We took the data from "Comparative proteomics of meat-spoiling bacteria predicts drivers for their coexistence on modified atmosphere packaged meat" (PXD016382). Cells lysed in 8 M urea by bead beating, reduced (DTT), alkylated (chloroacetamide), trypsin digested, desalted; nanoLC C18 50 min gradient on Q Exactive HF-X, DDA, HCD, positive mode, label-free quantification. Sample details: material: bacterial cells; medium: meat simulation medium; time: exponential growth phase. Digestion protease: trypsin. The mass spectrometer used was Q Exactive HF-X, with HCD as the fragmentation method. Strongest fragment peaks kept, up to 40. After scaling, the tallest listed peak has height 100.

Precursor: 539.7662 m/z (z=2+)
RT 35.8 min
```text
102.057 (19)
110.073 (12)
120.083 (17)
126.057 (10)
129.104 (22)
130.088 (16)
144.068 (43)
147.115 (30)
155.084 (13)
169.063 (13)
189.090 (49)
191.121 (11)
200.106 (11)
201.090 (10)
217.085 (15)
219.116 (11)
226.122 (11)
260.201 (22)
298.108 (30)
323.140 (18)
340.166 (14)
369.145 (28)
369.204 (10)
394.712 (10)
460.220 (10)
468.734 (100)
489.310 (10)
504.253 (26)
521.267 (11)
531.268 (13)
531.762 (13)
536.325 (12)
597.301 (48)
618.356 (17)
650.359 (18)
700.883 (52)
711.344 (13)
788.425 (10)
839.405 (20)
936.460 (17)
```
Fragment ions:
mz,ion
130.088,y1-NH3
147.115,y1
260.201,y2
298.108,b3-NH3
Possible sequences: {"QDAM[Oxidation]LEDLK": "fairly high, 90%"}
PTMs: oxidation on M4 | Calculated mass: 1077.5012 Da | Precursor error: +15.4 ppm | Bonds covered: 2 of 8 | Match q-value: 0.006 | Observed mass: 1077.518 Da | Order not fixed by the main ion series: Q1-D7